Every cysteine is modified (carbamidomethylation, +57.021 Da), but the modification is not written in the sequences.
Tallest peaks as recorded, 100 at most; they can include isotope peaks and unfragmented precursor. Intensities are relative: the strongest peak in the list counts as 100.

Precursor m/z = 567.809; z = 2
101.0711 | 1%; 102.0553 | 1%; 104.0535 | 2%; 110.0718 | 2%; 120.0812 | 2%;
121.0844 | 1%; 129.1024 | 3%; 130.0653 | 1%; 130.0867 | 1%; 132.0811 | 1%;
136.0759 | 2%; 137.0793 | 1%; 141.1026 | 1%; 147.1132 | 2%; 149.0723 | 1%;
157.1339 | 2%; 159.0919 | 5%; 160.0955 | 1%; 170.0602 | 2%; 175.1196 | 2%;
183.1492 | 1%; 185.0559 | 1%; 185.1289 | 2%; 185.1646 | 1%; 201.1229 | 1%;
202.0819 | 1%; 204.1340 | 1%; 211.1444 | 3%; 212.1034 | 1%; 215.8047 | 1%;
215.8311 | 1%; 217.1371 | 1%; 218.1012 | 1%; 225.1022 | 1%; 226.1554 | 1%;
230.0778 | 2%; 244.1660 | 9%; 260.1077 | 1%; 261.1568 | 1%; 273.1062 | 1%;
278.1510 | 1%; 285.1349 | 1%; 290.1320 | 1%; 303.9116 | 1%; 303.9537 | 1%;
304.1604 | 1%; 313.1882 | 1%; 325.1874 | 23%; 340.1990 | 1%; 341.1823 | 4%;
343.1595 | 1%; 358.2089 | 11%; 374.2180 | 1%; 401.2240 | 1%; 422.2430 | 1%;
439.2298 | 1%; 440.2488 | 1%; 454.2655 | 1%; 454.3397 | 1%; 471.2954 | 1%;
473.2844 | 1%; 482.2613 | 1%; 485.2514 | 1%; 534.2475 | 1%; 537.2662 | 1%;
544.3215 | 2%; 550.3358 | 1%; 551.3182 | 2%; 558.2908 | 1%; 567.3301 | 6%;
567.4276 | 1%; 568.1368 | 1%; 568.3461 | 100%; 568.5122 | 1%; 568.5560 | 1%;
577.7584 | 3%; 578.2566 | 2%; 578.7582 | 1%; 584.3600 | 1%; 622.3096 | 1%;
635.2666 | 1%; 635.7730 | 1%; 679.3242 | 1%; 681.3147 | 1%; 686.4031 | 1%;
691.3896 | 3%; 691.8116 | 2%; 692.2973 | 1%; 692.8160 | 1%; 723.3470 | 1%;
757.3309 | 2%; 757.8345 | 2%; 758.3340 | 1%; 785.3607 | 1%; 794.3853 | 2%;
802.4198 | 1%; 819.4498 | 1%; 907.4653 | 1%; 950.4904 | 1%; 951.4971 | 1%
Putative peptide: ALMQFAVAQR [probable, 90%]
Chemical formula: C50H83N15O13S | Monoisotopic mass: 1133.6015 Da | Intensity explained: 8% | Cleavages seen: 7 of 9 | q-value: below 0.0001 | Organism: Mus musculus | Order not shown by the fragments: A1-L2, A8-Q9
Peak labels: 101.0711: immonium Q | 104.0535: immonium M | 120.0812: immonium F | 121.0844: immonium F iso1 | 157.1339: a_2 | 175.1196: y_1 | 185.1289: b_2 | 374.2180: y_3 | 473.2844: y_4 | 544.3215: y_5 | 691.3896: y_6 | 802.4198: y_7-NH3 | 819.4498: y_7 | 950.4904: y_8 | 951.4971: y_8 iso1
Probable second peptide in the scan: NDIAWNFEK, charge 2, m/z 568.77; its peaks: 147.1132: y_1 | 230.0778: b_2 | 343.1595: b_3 | 537.2662: y_4 | 723.3470: y_5 | 794.3853: y_6 | 907.4653: y_7

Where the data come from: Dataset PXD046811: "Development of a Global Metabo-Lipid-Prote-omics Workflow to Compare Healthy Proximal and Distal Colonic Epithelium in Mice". Sampled organism(s): Mus musculus. Conditions of this sample: genotype: wild type; health: healthy. Peptides were generated by digestion with trypsin. Spectra were acquired by HCD fragmentation; the instrument was Q Exactive HF-X.